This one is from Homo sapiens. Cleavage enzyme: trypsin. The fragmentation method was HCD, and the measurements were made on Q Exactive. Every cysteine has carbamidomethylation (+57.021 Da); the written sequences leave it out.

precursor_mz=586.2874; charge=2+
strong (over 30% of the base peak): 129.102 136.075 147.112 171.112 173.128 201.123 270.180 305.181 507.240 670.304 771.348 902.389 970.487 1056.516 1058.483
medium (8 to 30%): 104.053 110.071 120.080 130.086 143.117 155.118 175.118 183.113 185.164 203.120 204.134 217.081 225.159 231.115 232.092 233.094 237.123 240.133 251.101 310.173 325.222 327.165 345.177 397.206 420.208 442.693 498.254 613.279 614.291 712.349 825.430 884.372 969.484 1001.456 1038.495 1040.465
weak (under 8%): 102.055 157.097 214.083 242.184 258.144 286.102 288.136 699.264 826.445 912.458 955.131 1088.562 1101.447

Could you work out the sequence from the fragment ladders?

In neutral form, the 2+ precursor at m/z 586.2874 has a mass of 1170.560 Da.

y ladder, starting at 19.018 for water plus a proton, read from the C-terminus:
y1 147.112: +128.094 = K
y2 204.134: +57.022 = G
y3 305.181: +101.047 = T
y4 420.208: +115.027 = D
y5 507.240: +87.032 = S
y6 670.304: +163.064 = Y
y7 771.348: +101.044 = T
y8 902.389: +131.041 = M
y9 1001.456: +99.067 = V
y10 1058.483: +57.027 = G
Whole peptide (MH+) minus the last y ion: 113.08 = L/I

The b ions, taken from the N-terminus, build up from a proton (1.007):
b2 171.112: +170.105 = possibly A + V, or G + L/I
b3 270.180: +99.068 = V

The match is LGVMTYSDTGK (calculated mass 1170.559 Da). The ladders do not distinguish L from I.

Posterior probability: 0.99
Annotation: 147.112 is y1 | 204.134 is y2 | 305.181 is y3 | 420.208 is y4 | 507.240 is y5 | 670.304 is y6 | 771.348 is y7 | 902.389 is y8 | 1001.456 is y9 | 1058.483 is y10 | 171.112 is b2 | 270.180 is b3 | 129.102 is y1-H2O | 130.086 is y1-NH3 | 884.372 is y8-H2O | 442.693 is y8-H2O 2+ | 1040.465 is y10-H2O | 143.117 is a2 | 242.184 is a3 | 157.097 is internal GV | 203.120 is internal VM-CO | 217.081 is internal DT | 231.115 is internal VM | 233.094 is internal MT | 251.101 is internal YS | 288.136 is internal GVM | 104.053 is imm M | 136.075 is imm Y